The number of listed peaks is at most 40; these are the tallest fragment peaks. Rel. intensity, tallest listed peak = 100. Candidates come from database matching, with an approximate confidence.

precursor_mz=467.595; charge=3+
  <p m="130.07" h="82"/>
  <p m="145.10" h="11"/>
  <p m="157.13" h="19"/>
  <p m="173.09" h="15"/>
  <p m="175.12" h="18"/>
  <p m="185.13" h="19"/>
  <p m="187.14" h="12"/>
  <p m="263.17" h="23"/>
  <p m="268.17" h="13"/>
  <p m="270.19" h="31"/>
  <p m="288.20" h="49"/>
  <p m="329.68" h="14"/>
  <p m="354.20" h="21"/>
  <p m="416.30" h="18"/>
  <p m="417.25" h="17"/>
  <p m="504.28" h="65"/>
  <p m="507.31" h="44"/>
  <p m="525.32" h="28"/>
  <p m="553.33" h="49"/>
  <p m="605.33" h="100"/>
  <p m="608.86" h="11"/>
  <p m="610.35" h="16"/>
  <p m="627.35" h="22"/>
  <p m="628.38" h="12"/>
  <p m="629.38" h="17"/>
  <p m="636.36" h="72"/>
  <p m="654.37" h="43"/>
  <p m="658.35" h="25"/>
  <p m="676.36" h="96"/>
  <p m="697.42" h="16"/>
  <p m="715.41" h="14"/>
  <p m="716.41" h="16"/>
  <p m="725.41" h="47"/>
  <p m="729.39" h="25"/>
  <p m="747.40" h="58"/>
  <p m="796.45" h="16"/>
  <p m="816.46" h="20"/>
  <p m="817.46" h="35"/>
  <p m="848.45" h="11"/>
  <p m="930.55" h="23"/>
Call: RIPWTAATSELR
Certainty: confident, 99%
PTMs: none; Formula: C62H101N19O18; Theoretical neutral mass: 1399.7572 Da; Cleavages seen: 9 of 11; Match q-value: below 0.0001; Protein match: SRA stem-loop-interacting RNA-binding protein, mitochondrial isoform X1 (Slirp, A0A9J7JPW5); Position in protein: 25-36; Protein's organism: Cricetulus griseus
Labelled peaks: 145.10 (int. TA-CO), 173.09 (int. TA), 175.12 (y(1)+), 270.19 (b(2)+), 288.20 (y(2)+), 329.68 (y(6)-H2O++), 354.20 (b(6)-H2O++), 417.25 (y(3)+), 504.28 (y(4)+), 553.33 (b(4)+), 605.33 (y(5)+), 636.36 (b(5)-H2O+), 654.37 (b(5)+), 658.35 (y(6)-H2O+), 676.36 (y(6)+), 697.42 (a(6)+), 725.41 (b(6)+), 729.39 (y(7)-H2O+), 747.40 (y(7)+), 796.45 (b(7)+), 848.45 (y(8)+)
Likely interfering peptide: IAATILTSPDLRK (3+, m/z 466.95): 185.13 (b(2)+), 416.30 (y(3)+), 628.38 (y(5)+), 715.41 (y(6)+), 816.46 (y(7)+)

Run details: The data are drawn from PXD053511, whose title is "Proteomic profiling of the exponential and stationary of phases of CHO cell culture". The analysed material came from Cricetulus griseus. Sample details: strain: CHO-K1GS (non-antibody producing); material: cell pellet; medium: CD FortiCHO with 4 mM L-glutamine; treatment: cycloheximide before harvest; dose: 100 µg/ml for 5 min; time: 96 h (exponential phase). Peptides were produced with trypsin as the protease. Note that the data were acquired on Orbitrap Eclipse with HCD fragmentation.